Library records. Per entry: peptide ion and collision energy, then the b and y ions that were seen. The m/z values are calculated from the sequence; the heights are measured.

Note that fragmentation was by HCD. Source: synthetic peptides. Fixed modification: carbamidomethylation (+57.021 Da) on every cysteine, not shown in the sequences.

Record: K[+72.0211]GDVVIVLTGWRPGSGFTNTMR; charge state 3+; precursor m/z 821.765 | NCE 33
175.119	13	y1
258.145	20	b2
261.129	1	y4^2
306.159	1	y2
373.172	81	b3
407.207	1	y3
472.240	25	b4
571.309	11	b5
612.301	2	y11^2
622.298	1	y5
684.393	6	b6
705.341	2	y12^2
733.852	11	y13^2
783.461	2	b7
784.375	24	y14^2
826.388	2	y7
840.917	37	y15^2
890.452	64	y16^2
946.994	100	y17^2
996.528	82	y18^2
1046.062	20	y19^2
1067.494	21	y10
1103.576	22	y20^2
1132.086	30	y21^2

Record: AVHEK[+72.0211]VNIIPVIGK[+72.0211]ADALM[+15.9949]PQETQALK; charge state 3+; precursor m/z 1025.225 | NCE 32
147.113	21	y1
171.113	3	b2
260.197	7	y2
331.234	7	y3
425.725	1	b7^2
437.214	7	b4
457.751	2	y8^2
459.293	3	y4
482.267	7	b8^2
531.268	11	y9^2
538.809	6	b9^2
560.340	11	y5
587.335	1	b10^2
636.869	9	b11^2
637.330	12	b5
689.383	4	y6
716.361	3	y13^2
736.399	19	b6
816.419	1	y14^2
817.441	1	y7
821.980	10	b14^2
850.442	15	b7
901.472	3	y16^2
914.494	85	y8
915.012	4	b16^2
950.531	4	b17^2
951.006	18	y17^2
963.526	43	b8
1007.073	2	b18^2
1061.530	33	y9
1076.610	100	b9
1173.663	3	b10
1174.614	23	y10
1245.651	15	y11
1272.731	17	b11
1360.678	15	y12
1385.815	8	b12
1431.715	10	y13
1688.852	2	y15
1801.936	1	y16

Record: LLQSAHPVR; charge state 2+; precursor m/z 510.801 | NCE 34
175.119	23	y1
227.175	17	b2
254.653	3	y4^2
274.187	2	y2
290.172	1	y5^2
333.688	6	y6^2
355.234	5	b3
371.240	50	y3
397.717	14	y7^2
442.266	2	b4
454.259	19	y8^2
508.299	32	y4
513.303	1	b5
579.336	22	y5
650.362	3	b6
666.368	86	y6
794.427	100	y7
846.483	1	b8
907.511	12	y8

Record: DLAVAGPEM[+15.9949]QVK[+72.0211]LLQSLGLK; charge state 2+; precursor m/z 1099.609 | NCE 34
147.113	11	y1
229.118	56	b2
260.197	5	y2
300.155	100	b3
317.218	21	y3
399.224	15	b4
430.302	10	y4
470.261	3	b5
517.334	21	y5
645.393	18	y6
723.423	2	y12^2
758.477	25	y7
836.471	7	y14^2
864.982	6	y15^2
871.561	27	y8
900.500	2	y16^2
1071.677	42	y9
1170.746	21	y10
1298.804	11	y11
1445.840	4	y12
1574.882	2	y13
1671.935	5	y14
1728.956	9	y15
1799.994	6	y16

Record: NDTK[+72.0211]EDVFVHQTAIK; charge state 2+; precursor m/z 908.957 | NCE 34
147.113	32	y1
230.077	54	b2
260.197	21	y2
331.125	23	b3
331.234	17	y3
432.282	32	y4
531.241	15	b4
560.340	33	y5
579.319	2	y10^2
643.841	3	y11^2
660.284	10	b5
697.399	100	y6
743.844	1	b12^2
743.899	12	y12^2
775.310	17	b6
794.422	14	y13^2
796.468	40	y7
851.936	3	y14^2
874.379	9	b7
943.536	79	y8
1021.447	5	b8
1042.604	36	y9
1120.516	2	b9
1157.631	71	y10
1257.575	10	b10
1286.674	82	y11
1385.633	5	b11
1486.790	28	y12
1557.718	6	b13
1587.838	7	y13
1670.802	3	b14

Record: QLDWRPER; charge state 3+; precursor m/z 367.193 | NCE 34
175.119	31	y1
201.111	2	y3^2
242.150	1	b2
279.161	9	y4^2
304.162	4	y2
372.201	100	y5^2
401.214	51	y3
429.714	16	y6^2
463.230	1	b7^2
486.257	3	y7^2
557.315	1	y4

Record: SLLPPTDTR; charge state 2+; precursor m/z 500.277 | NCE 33
175.119	8	y1
201.123	49	b2
276.167	47	y2
295.151	16	y5^2
314.207	4	b3
343.677	75	y6^2
391.194	2	y3
400.219	1	y7^2
411.260	1	b4
492.241	6	y4
589.294	48	y5
686.347	100	y6
799.431	12	y7

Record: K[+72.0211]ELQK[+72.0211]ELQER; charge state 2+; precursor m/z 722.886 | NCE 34
175.119	27	y1
304.162	13	y2
330.166	53	b2
432.220	20	y3
443.250	28	b3
501.764	3	y7^2
545.304	33	y4
558.306	4	y8^2
571.309	10	b4
674.347	35	y5
771.425	3	b5
874.463	70	y6
900.467	2	b6
1002.521	50	y7
1115.605	100	y8
1244.648	28	y9

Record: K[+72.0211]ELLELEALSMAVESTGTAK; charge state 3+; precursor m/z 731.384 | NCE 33
147.113	27	y1
218.150	25	y2
319.198	12	y3
330.166	28	b2
376.219	29	y4
399.734	9	b6^2
443.250	34	b3
464.255	35	b7^2
477.267	29	y5
499.774	30	b8^2
556.334	14	b4
564.299	55	y6
599.832	10	b10^2
685.377	50	b5
693.341	59	y7
792.410	82	y8
798.461	38	b6
863.447	100	y9
927.503	43	b7
994.487	42	y10
996.514	6	y19^2
998.540	55	b8
1081.519	63	y11
1111.625	5	b9
1194.604	6	y12
1198.656	5	b10

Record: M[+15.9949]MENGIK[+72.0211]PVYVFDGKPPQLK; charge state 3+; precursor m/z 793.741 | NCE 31
147.113	44	y1
243.158	3	y4^2
260.197	10	y2
279.083	37	b2
388.255	2	y3
408.126	7	b3
446.699	11	b7^2
485.308	11	y4
515.290	18	y9^2
544.759	13	b9^2
564.824	1	y10^2
579.190	4	b5
582.361	100	y5
646.356	7	y11^2
692.274	22	b6
695.890	4	y12^2
744.417	19	y13^2
749.359	15	b12^2
767.477	18	y7
835.384	1	b14^2
844.475	36	y14^2
882.504	17	y8
892.390	14	b7
899.431	3	b15^2
929.527	9	y16^2
996.484	5	b17^2
1029.573	35	y9
1051.070	6	y18^2
1060.513	10	b18^2
1088.511	9	b9
1116.590	2	y19^2
1128.641	22	y10
1291.704	10	y11
1487.826	24	y13

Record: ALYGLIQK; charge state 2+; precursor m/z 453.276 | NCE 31
147.113	20	y1
185.128	39	b2
275.171	24	y2
348.192	3	b3
361.216	11	y6^2
388.255	17	y3
405.213	4	b4
417.758	2	y7^2
501.340	7	y4
518.297	1	b5
558.361	44	y5
721.424	100	y6
759.440	2	b7
834.508	4	y7

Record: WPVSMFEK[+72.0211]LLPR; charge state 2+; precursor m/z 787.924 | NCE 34
175.119	100	y1
272.172	40	y2
284.139	11	b2
383.208	12	b3
385.256	12	y3
652.341	44	b10^2
698.456	13	y5
827.499	15	y6
974.567	29	y7
1105.607	16	y8
1192.639	64	y9
1291.708	25	y10
1303.676	50	b10
1388.761	26	y11
1400.728	16	b11

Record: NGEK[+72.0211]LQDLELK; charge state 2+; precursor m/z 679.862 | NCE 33
147.113	47	y1
172.072	30	b2
260.197	45	y2
301.114	34	b3
389.239	19	y3
501.230	16	b4
502.324	24	y4
529.808	5	y8^2
614.314	3	b5
617.350	35	y5
745.409	62	y6
857.400	5	b7
858.493	100	y7
1058.609	51	y8
1187.652	11	y9
1244.673	4	y10

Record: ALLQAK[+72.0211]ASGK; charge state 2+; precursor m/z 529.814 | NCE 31
147.113	33	y1
185.128	97	b2
204.134	13	y2
291.166	28	y3
298.213	17	b3
362.203	20	y4
381.211	21	y7^2
426.271	2	b4
437.753	14	y8^2
456.761	2	b9^2
494.295	2	y9^2
497.308	4	b5
562.320	29	y5
633.357	100	y6
761.415	68	y7
874.499	76	y8